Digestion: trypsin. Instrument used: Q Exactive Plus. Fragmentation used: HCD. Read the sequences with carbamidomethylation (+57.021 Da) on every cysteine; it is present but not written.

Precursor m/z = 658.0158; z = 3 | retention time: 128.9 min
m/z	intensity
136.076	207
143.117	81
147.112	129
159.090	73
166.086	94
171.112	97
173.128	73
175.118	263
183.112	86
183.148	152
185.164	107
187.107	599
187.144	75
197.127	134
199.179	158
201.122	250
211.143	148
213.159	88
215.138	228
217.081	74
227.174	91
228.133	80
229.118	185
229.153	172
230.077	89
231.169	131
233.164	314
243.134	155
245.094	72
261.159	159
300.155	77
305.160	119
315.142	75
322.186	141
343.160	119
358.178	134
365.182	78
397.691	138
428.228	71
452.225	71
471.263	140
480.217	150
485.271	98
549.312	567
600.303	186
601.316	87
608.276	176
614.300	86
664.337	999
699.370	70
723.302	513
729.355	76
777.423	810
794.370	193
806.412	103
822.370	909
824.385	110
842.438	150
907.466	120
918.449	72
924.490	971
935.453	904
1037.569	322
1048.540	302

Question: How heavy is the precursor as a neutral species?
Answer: The neutral mass is 1971.026 Da, from (m/z − 1.00728) × 3.

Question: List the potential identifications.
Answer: DVQHQDVLLFIDNIFR [99%]

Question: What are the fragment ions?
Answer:
* 664.337 = y5
* 924.490 = y7
* 822.370 = b7
* 935.453 = b8
* 777.423 = y6
* 187.107 = a2
* 549.312 = y4
* 723.302 = b6
* 1037.569 = y8
* 233.164 = internal LF-CO
* 1048.540 = b9
* 175.118 = y1
* 201.122 = internal ID-CO
* 794.370 = a7
* 229.118 = internal ID
* 608.276 = b5
* 261.159 = internal LF
* 199.179 = internal LL-CO
* 480.217 = b4
* 322.186 = y2
* 907.466 = y7-NH3
* 343.160 = b3
* 305.160 = y2-NH3
* 185.164 = internal VL-CO
* 227.174 = internal LL
* 230.077 = internal DN
* 213.159 = internal VL
* 228.133 = internal VQ
* 452.225 = a4

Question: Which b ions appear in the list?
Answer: b3, b4, b5, b6, b7, b8 and b9.

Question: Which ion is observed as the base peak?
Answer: The peak at m/z 664.337 is the ion y5, which here means the last 5 residues (DNIFR), charge 1+.

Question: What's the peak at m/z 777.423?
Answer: m/z 777.423 is assigned as y6, that is, the last 6 residues (IDNIFR), charge 1+.